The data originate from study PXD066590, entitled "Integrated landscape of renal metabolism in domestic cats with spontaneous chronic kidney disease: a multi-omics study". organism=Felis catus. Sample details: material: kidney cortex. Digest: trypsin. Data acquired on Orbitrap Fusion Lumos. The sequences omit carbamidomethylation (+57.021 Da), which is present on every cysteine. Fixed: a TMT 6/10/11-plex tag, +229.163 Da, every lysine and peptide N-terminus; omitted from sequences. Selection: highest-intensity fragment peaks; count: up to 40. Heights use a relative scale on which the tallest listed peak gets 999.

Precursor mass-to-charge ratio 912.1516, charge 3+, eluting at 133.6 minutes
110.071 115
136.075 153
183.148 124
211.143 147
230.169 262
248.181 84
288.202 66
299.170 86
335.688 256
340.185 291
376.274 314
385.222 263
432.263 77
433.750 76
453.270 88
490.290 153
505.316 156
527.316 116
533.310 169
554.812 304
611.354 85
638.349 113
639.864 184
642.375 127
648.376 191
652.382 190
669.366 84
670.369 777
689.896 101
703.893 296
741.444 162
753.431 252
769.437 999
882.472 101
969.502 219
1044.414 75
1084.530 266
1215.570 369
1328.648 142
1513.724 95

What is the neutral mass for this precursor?
2733.433 Da, where the mass equals 3 times (m/z − 1.00728).

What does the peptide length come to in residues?
Length: 20 residues.

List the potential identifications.
TTTHVPLELGQIMDSETFEK
P(correct): 0.99
Also possible: none

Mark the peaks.
* 110.07 = immonium H
* 183.15 = int. PL-CO
* 211.14 = int. PL
* 230.17 = tag ion
* 299.17 = int. LGQ
* 335.69 = b4++
* 340.19 = int. PLE
* 376.27 = y1
* 385.22 = b5++
* 432.26 = b2
* 433.75 = b6++
* 453.27 = int. PLEL
* 490.29 = b7++
* 505.32 = y2
* 533.31 = b3
* 554.81 = b8++
* 611.35 = b9++
* 638.35 = int. PLELGQ
* 639.86 = b10++
* 642.38 = a4
* 652.38 = y3
* 670.37 = b4
* 703.89 = b11++
* 741.44 = a5
* 753.43 = y4
* 769.44 = b5
* 882.47 = y5
* 969.50 = y6
* 1084.53 = y7
* 1215.57 = y8
* 1328.65 = y9
* 1513.72 = y11